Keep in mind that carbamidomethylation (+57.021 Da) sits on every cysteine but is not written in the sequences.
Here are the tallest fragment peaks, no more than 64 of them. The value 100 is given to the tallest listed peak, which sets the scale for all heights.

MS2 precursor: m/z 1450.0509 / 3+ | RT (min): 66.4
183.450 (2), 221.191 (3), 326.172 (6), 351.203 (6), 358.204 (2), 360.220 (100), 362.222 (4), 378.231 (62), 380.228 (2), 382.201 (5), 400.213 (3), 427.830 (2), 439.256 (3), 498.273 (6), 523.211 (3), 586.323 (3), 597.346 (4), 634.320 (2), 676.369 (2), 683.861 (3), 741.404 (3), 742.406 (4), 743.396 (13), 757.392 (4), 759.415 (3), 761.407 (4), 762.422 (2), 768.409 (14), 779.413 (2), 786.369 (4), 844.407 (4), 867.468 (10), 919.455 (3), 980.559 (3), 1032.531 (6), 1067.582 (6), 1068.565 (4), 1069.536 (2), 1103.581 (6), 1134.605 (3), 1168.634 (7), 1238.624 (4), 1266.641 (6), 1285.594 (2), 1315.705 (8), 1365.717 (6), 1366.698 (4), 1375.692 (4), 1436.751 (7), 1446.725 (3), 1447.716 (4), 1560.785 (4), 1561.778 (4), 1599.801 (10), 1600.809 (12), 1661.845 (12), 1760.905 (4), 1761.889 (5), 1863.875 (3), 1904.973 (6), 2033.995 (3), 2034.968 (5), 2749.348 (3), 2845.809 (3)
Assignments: [(351.203, "y3"), (498.273, "y4"), (597.346, "y5"), (768.409, "y7"), (867.468, "y8"), (980.559, "y9"), (1067.582, "y10"), (1168.634, "y11"), (1315.705, "y12"), (1446.725, "y13"), (1560.785, "y14"), (1661.845, "y15"), (1760.905, "y16"), (1904.973, "y18"), (2033.995, "y19"), (919.455, "b8"), (1032.531, "b9"), (1103.581, "b10"), (1266.641, "b11"), (1365.717, "b12"), (1436.751, "b13"), (1599.801, "b14"), (1447.716, "y26-NH3++"), (326.172, "int(PLD)"), (439.256, "int(PLDL)"), (586.323, "int(PLDLF)"), (1561.778, "y14 isotope"), (1600.809, "b14 isotope")]
Top hit: VVGEKDQYIAYVAYPLDLFEEGSVTNMFTSIVGNVFGFK isolated at M+1, probability 30%
Precursor neutral mass: 4347.131 Da (M+1 peak)

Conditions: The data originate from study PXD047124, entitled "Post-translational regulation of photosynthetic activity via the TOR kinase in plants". Biological source: Nicotiana benthamiana. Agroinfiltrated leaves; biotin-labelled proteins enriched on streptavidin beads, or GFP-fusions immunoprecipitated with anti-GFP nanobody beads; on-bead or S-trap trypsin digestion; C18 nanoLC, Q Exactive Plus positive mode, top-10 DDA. Sample conditions: material: leaf. Digested with trypsin. The data were collected using HCD fragmentation.